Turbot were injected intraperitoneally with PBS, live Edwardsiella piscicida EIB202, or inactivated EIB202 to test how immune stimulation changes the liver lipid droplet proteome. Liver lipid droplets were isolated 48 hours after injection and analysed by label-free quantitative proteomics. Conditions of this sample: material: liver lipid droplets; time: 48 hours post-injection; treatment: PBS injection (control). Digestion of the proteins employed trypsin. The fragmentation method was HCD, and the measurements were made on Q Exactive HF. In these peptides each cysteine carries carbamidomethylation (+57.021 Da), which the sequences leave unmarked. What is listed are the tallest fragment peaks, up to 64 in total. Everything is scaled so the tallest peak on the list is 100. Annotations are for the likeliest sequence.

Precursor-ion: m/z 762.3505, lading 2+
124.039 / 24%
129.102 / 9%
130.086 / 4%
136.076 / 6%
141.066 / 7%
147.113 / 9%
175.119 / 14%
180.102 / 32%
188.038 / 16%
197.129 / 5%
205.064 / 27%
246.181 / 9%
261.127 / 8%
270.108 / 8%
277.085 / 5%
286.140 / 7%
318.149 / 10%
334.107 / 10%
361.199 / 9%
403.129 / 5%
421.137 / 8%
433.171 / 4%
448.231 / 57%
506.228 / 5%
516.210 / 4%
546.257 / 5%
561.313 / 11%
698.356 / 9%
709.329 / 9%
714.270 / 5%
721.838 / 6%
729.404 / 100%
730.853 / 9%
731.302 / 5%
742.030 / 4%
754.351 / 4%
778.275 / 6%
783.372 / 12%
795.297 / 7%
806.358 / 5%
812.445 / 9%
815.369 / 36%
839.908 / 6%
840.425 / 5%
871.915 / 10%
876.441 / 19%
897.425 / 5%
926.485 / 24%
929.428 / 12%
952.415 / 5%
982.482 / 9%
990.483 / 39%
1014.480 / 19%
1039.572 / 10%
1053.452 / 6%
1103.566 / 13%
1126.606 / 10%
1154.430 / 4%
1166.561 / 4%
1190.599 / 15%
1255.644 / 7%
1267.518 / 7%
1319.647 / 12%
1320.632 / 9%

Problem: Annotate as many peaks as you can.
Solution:
ion	m/z
b2-CH4SO	141.07
y1	175.12
b2	205.06
b3-CH4SO	270.11
int M(ox)E	277.09
b3	334.11
y2	361.20
b4-H2O	403.13
b4	421.14
y3	448.23
b5-H2O	516.21
y4	561.31
y6	729.40
b7-CH4SO	731.30
b7-NH3	778.28
b7	795.30
y7-CH4SO	812.45
y7	876.44
y8-CH4SO	926.49
y8	990.48
y9-CH4SO	1039.57
y9	1103.57
y10-CH4SO	1126.61
y10	1190.60
y11-CH4SO	1255.64
y11	1319.65

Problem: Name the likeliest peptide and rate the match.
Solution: GM(ox)ESLNM(ox)PAISWR
Assignment confidence: secure

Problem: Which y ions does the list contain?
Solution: y1, y2, y3, y4, y6, y7, y8, y9, y10 and y11.